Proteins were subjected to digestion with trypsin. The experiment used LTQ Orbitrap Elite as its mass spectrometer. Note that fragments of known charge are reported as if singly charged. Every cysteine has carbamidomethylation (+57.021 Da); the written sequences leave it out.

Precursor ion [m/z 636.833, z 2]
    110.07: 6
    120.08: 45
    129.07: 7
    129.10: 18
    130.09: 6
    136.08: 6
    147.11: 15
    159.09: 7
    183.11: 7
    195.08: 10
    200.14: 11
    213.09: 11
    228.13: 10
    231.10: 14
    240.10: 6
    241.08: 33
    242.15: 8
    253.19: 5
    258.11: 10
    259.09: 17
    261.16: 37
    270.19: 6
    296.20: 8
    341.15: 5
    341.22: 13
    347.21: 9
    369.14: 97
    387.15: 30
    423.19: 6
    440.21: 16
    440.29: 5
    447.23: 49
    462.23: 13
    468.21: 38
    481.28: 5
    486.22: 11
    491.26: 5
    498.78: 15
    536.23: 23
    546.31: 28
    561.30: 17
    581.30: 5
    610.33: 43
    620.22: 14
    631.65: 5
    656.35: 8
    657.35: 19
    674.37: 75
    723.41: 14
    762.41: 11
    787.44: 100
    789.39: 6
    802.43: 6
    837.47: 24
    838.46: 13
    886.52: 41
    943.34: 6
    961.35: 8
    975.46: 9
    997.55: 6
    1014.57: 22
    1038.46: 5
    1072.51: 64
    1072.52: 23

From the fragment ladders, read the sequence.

Precursor at m/z 636.833 and 2+, hence neutral mass 1271.651 Da.

y-ion ladder, read starting at the C-terminus, from H2O plus a proton (19.018):
y1 147.11: +128.09 = K
y2 261.16: +114.05 = N
y3 447.23: +186.07 = W
y4 546.31: +99.08 = V
y5 674.37: +128.06 = Q
y6 787.44: +113.07 = L/I
y7 886.52: +99.08 = V
y8 1014.57: +128.05 = Q
What is left from the last y ion to MH+: 258.09 = tentatively E + E

b ladder as read from the N-terminus, with a proton (1.007) as the base:
b2 259.09: +258.08 = tentatively E + E
b3 387.15: +128.06 = Q
b4 486.22: +99.07 = V

That gives <258.08>QVLQVWNK; these steps do not settle the rest. Leu and Ile weigh the same, so both are written L.

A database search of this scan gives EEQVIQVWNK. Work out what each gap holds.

The gap of 258.08 is EE, calculated 258.085.
Calculated mass 1271.651 Da; observed 1271.651 Da.

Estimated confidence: 0.99
Assigned peaks: 147.11 y1, 261.16 y2, 447.23 y3, 546.31 y4, 674.37 y5, 787.44 y6, 886.52 y7, 1014.57 y8, 259.09 b2, 387.15 b3, 486.22 b4, 129.10 y1-H2O, 130.09 y1-NH3, 657.35 y5-NH3, 997.55 y8-NH3, 241.08 b2-H2O, 369.14 b3-H2O, 468.21 b4-H2O, 581.30 b5-H2O, 231.10 a2, 200.14 QV-CO internal, 228.13 QV internal, 240.10 EQ-H2O internal, 242.15 IQ internal, 258.11 EQ internal, 341.22 QVI internal, 440.29 VIQV internal, 159.09 imm(W)